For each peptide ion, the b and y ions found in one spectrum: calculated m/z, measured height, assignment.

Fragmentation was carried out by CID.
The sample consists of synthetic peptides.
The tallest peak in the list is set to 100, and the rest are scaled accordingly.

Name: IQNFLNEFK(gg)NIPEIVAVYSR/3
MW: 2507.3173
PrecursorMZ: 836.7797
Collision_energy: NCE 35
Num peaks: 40
262.151 1 y2
356.193 3 b3
425.214 8 y3
503.261 5 b4
517.287 35 y9^2
524.283 9 y4
573.830 2 y10^2
595.320 14 y5
616.345 9 b5
624.822 1 b9^2
630.851 1 y11^2
681.844 12 b10^2
694.388 15 y6
730.388 17 b6
738.386 24 b11^2
751.920 5 y12^2
786.912 1 b12^2
807.472 10 y7
825.454 4 y13^2
851.433 2 b13^2
859.431 6 b7
889.975 3 y14^2
907.975 3 b14^2
936.515 4 y8
946.997 7 y15^2
957.510 6 b15^2
993.028 3 b16^2
1003.539 5 y16^2
1006.499 4 b8
1033.568 100 y9
1042.562 5 b17^2
1077.073 5 y17^2
1124.094 2 b18^2
1134.095 31 y18^2
1146.652 1 y10
1167.610 1 b19^2
1248.637 2 b9
1260.695 3 y11
1362.680 2 b10
1475.764 12 b11

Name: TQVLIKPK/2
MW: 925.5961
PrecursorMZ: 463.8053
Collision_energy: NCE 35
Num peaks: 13
230.114 57 b2
244.166 9 y2
329.182 23 b3
349.252 2 y6^2
372.261 16 y3
413.281 5 y7^2
442.266 19 b4
485.345 21 y4
555.350 9 b5
598.429 52 y5
683.445 2 b6
697.497 100 y6
780.498 1 b7

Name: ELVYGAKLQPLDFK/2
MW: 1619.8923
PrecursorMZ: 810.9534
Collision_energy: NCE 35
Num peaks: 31
243.134 6 b2
294.181 47 y2
342.202 6 b3
409.208 11 y3
501.785 1 b9^2
505.266 2 b4
522.292 3 y4
530.313 1 y9^2
558.824 7 y10^2
562.287 2 b5
619.345 100 y5
633.324 9 b6
640.356 59 y11^2
664.366 1 b12^2
689.890 46 y12^2
737.901 2 b13^2
746.432 18 y13^2
747.404 13 y6
761.419 6 b7
860.488 48 y7
874.503 23 b8
988.583 35 y8
1002.562 55 b9
1059.620 17 y9
1099.615 3 b10
1116.641 61 y10
1212.699 9 b11
1279.704 40 y11
1327.726 79 b12
1378.773 6 y12
1474.794 7 b13

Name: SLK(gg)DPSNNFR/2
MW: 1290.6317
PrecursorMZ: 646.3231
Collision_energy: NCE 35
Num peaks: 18
322.187 4 y2
367.683 1 y6^2
425.196 6 y7^2
436.230 4 y3
443.261 44 b3
546.265 85 y8^2
550.273 4 y4
558.288 36 b4
559.267 6 b9^2
602.807 4 y9^2
637.305 26 y5
734.358 100 y6
742.373 2 b6
849.385 59 y7
856.416 2 b7
970.459 2 b8
1091.523 5 y8
1117.527 3 b9

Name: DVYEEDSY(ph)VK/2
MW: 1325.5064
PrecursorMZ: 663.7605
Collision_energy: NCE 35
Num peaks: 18
215.103 7 b2
246.181 3 y2
378.166 6 b3
475.181 14 y7^2
489.211 11 y3
507.209 9 b4
556.713 100 y8^2
576.243 9 y4
606.247 13 y9^2
636.251 42 b5
691.270 17 y5
751.278 4 b6
820.312 16 y6
838.310 4 b7
949.355 18 y7
1081.340 3 b8
1112.418 34 y8
1180.408 5 b9

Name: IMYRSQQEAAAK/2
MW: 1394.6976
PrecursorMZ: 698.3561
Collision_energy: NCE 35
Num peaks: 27
218.150 20 y2
245.132 6 b2
289.187 24 y3
360.224 45 y4
408.195 2 b3
454.226 5 b7^2
489.267 19 y5
494.762 5 y9^2
518.748 25 b8^2
554.266 52 b9^2
564.296 23 b4
576.294 26 y10^2
589.785 24 b10^2
617.325 10 y6
625.303 7 b11^2
641.814 15 y11^2
651.328 8 b5
745.384 3 y7
779.387 21 b6
832.416 22 y8
907.445 25 b7
988.517 5 y9
1036.488 75 b8
1107.525 48 b9
1151.580 16 y10
1178.562 95 b10
1249.599 100 b11

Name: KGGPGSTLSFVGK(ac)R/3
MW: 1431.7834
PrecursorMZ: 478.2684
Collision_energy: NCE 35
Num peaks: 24
175.119 2 y1
251.161 10 y4^2
324.695 16 y5^2
345.224 6 y2
349.695 6 b8^2
368.211 18 y6^2
393.211 8 b9^2
397.219 1 b5
402.246 100 y3
424.753 2 y7^2
466.745 38 b10^2
484.251 2 b6
501.314 40 y4
516.280 93 b11^2
544.790 3 b12^2
547.304 2 y10^2
585.299 4 b7
629.843 8 b13^2
648.383 12 y5
652.852 1 y13^2
698.383 11 b8
735.415 12 y6
785.415 7 b9
932.484 8 b10

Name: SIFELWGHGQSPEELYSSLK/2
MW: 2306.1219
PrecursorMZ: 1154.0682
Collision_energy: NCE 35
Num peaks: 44
347.229 4 y3
348.192 2 b3
434.261 14 y4
477.234 7 b4
576.793 2 y10^2
590.318 9 b5
597.324 20 y5
640.822 2 y11^2
669.333 3 y12^2
670.325 1 b12^2
710.408 18 y6
737.862 8 y13^2
766.373 8 y14^2
776.398 8 b6
799.368 9 b14^2
833.419 16 b7
839.451 17 y7
855.910 14 b15^2
859.413 26 y15^2
915.955 37 y16^2
937.441 12 b16^2
968.494 6 y8
970.478 48 b8
980.957 18 b17^2
1024.473 7 b18^2
1027.500 21 b9
1054.010 45 y18^2
1065.546 70 y9
1081.016 9 b19^2
1110.552 20 y19^2
1155.558 5 b10
1242.590 40 b11
1280.637 12 y11
1337.658 100 y12
1339.643 16 b12
1468.686 15 b13
1474.717 54 y13
1531.739 86 y14
1597.728 20 b14
1710.812 16 b15
1717.818 26 y15
1830.902 3 y16
1873.875 17 b16
1960.908 5 b17

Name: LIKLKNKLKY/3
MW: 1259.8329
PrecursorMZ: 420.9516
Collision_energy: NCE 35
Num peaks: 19
178.139 1 b3^2
182.081 5 y1
227.175 7 b2
298.728 1 b5^2
310.176 2 y2
333.203 7 y5^2
355.270 3 b3
397.250 3 y6^2
453.792 11 y7^2
468.354 3 b4
476.339 3 b8^2
517.840 100 y8^2
540.387 26 b9^2
551.355 3 y4
574.382 29 y9^2
596.449 5 b5
665.398 5 y5
793.493 1 y6
906.577 3 y7

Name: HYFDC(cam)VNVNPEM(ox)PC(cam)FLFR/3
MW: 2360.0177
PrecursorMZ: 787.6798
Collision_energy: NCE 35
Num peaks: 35
322.187 4 y2
411.666 3 b6^2
420.215 13 y6^2
435.271 6 y3
468.687 7 b7^2
493.733 7 y7^2
518.221 32 b8^2
563.225 2 b4
575.243 9 b9^2
582.340 3 y4
606.781 100 y9^2
623.769 2 b10^2
663.802 27 y10^2
688.290 11 b11^2
713.336 6 y11^2
723.255 7 b5
742.370 2 y5
761.808 41 b12^2
770.358 19 y12^2
822.324 12 b6
839.423 42 y6
890.350 2 b14^2
936.367 20 b7
957.421 1 y15^2
963.884 11 b15^2
986.459 19 y7
1020.426 13 b16^2
1035.435 23 b8
1093.960 12 b17^2
1115.501 4 y8
1149.478 48 b9
1212.554 33 y9
1326.597 9 y10
1375.574 2 b11
1522.609 3 b12

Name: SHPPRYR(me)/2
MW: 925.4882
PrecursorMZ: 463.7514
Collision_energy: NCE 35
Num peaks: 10
189.135 5 y1
225.098 30 b2
303.180 1 y4^2
322.151 2 b3
352.198 100 y2
420.235 4 y6^2
575.305 1 b5
605.352 7 y4
702.405 44 y5
738.368 3 b6

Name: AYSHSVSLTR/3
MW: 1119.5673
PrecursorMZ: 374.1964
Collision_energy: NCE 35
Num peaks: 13
230.103 1 b4^2
235.108 11 b2
238.645 5 y4^2
276.167 7 y2
323.153 7 b6^2
366.669 1 b7^2
389.251 6 y3
400.225 2 y7^2
443.741 100 y8^2
476.283 17 y4
525.272 19 y9^2
645.299 3 b6
662.383 1 y6

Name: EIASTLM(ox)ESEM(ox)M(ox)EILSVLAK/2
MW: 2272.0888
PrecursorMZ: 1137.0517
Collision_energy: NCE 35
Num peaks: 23
331.234 22 y3
517.334 56 y5
630.419 56 y6
743.503 22 y7
762.370 22 b7
872.545 22 y8
886.430 22 y15^2
891.413 33 b8
936.954 22 y16^2
980.470 56 y17^2
1015.988 56 y18^2
1019.581 33 y9
1072.530 56 y19^2
1107.487 33 b10
1166.616 33 y10
1295.659 44 y11
1382.691 100 y12
1511.733 67 y13
1643.685 22 b14
1658.769 56 y14
1756.769 33 b15
1771.853 22 y15
1942.869 22 b17